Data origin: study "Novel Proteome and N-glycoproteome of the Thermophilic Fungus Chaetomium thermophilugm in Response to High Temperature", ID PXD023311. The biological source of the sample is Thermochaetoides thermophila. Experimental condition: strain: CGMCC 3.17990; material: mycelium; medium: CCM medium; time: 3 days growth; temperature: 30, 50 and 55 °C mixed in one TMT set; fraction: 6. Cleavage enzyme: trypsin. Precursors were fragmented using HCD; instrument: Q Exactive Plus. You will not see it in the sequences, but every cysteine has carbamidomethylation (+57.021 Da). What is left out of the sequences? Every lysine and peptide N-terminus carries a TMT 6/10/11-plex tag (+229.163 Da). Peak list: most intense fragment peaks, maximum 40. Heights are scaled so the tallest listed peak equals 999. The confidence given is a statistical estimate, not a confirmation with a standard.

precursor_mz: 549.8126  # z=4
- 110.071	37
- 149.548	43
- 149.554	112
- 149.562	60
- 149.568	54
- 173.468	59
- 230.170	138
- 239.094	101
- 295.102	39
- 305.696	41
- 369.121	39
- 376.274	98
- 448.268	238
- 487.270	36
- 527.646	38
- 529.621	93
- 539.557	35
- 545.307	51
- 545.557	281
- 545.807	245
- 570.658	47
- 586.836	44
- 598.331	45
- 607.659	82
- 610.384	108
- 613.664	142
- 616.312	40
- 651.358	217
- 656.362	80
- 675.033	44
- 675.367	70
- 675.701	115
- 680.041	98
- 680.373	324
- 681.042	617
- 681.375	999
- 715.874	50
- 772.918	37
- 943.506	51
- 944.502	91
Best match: QEEQAKEERPHK
Estimated confidence: confident, 99%
Theoretical neutral mass: 2195.2267 Da
Precursor error: -2.5 ppm
Bond coverage: 7 of 11
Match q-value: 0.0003
From protein: Thiosulfate sulfurtransferase-like protein (CTHT_0029770, G0S8G2)
Neutral mass: 2195.221 Da
Matched peaks:
- 110.071	37 (Imm-H)
- 149.548	43 (none)
- 149.554	112 (none)
- 149.562	60 (none)
- 149.568	54 (none)
- 173.468	59 (none)
- 230.170	138 (cleaved tag)
- 239.094	101 (none)
- 295.102	39 (none)
- 305.696	41 (y(3)(2+))
- 369.121	39 (none)
- 376.274	98 (y(1))
- 448.268	238 (y(5)(2+))
- 487.270	36 (b(2))
- 527.646	38 (y(9)(3+))
- 529.621	93 (b(9)(3+))
- 539.557	35 (none)
- 545.307	51 (precursor-H2O(4+))
- 545.557	281 (precursor-NH3(4+))
- 545.807	245 (precursor-NH3(4+) 13C)
- 570.658	47 (y(10)(3+))
- 586.836	44 (b(6)(2+))
- 598.331	45 (none)
- 607.659	82 (b(11)(3+))
- 610.384	108 (y(3))
- 613.664	142 (none)
- 616.312	40 (b(3))
- 651.358	217 (b(7)(2+))
- 656.362	80 (none)
- 675.033	44 (none)
- 675.367	70 (none)
- 675.701	115 (none)
- 680.041	98 (none)
- 680.373	324 (none)
- 681.042	617 (none)
- 681.375	999 (none)
- 715.874	50 (b(8)(2+))
- 772.918	37 (none)
- 943.506	51 (none)
- 944.502	91 (none)